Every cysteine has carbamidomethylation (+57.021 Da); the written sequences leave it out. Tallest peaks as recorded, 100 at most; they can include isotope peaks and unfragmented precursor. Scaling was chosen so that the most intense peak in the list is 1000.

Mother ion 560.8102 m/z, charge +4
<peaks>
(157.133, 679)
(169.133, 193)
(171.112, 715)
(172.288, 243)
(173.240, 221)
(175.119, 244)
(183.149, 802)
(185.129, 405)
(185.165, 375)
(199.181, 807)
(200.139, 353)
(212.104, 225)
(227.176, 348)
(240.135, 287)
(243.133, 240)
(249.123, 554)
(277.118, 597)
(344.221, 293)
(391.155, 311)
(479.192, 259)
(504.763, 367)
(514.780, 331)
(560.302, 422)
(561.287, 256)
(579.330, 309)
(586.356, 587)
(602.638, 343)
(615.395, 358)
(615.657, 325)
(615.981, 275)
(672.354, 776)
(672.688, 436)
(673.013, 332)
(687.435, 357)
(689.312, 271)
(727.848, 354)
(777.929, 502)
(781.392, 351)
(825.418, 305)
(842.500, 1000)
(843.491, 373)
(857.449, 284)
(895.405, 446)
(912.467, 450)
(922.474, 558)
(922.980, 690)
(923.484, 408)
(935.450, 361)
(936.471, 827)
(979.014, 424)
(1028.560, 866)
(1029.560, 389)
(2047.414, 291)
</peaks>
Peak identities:
687.435	y6
344.221	y6++
1028.560	y9
514.780	y9++
777.929	y14++
922.474	y16++
979.014	y17++
171.112	b2
825.418	b15-NH3++
922.980	y16++ isotope
923.484	y16++ 2nd isotope
1029.560	y9 isotope
Sequence: AVILCEGEVIKPEDLGLKEK
How sure: 0.90
Elemental formula: C99H170N24O32S | Calculated mass: 2239.2134 Da | Precursor mass error: -0.7 ppm | Taxon: Aquifex aeolicus | Measured neutral mass: 2239.212 Da | Order not shown by the fragments: A1-V2, C5-E6, G7-K11, P12-D14, L15-K20

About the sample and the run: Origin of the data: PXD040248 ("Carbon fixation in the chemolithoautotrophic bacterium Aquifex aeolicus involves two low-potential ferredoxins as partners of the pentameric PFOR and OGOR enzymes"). Sample: Aquifex aeolicus. Sample details: strain: VF5; material: cells; medium: SME mineral medium with H2/CO2 and thiosulfate; time: late exponential phase; extract: soluble fraction. Cleaved with trypsin. Tandem mass spectra were obtained on Q Exactive by means of HCD fragmentation.